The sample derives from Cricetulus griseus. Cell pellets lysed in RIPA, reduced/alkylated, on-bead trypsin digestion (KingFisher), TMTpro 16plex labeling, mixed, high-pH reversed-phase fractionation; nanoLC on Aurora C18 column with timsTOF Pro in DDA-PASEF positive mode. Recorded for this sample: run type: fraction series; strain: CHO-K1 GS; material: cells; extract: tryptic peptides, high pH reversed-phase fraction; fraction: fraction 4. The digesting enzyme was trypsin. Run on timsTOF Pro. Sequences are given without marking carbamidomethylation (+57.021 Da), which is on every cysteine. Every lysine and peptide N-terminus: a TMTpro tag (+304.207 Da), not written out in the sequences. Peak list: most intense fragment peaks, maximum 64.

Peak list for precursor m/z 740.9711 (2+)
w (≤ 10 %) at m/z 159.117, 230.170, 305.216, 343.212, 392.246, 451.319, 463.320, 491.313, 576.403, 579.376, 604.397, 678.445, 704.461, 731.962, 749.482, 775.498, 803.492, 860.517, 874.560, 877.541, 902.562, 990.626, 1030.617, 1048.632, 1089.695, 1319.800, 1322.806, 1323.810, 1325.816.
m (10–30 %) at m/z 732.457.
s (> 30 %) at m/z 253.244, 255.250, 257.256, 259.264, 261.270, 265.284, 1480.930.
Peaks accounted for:
  305.22 cleaved tag
  392.25 b1
  451.32 y1
  463.32 a2
  491.31 b2
  576.40 a3
  579.38 y2
  604.40 b3
  678.45 y3
  704.46 a4
  731.96 parent-18^2+
  732.46 b4
  749.48 y4
  775.50 a5
  803.49 b5
  860.52 y5-17
  874.56 a6
  877.54 y5
  902.56 b6
  990.63 y6
  1030.62 b7
  1089.70 y7
  1480.93 parent
ID: SVIQAVQK [about even, 50%]; alternatively SVLQAVQK [about even, 50%]
Mass alone cannot separate the I and L versions.
Measured neutral mass: 1479.928 Da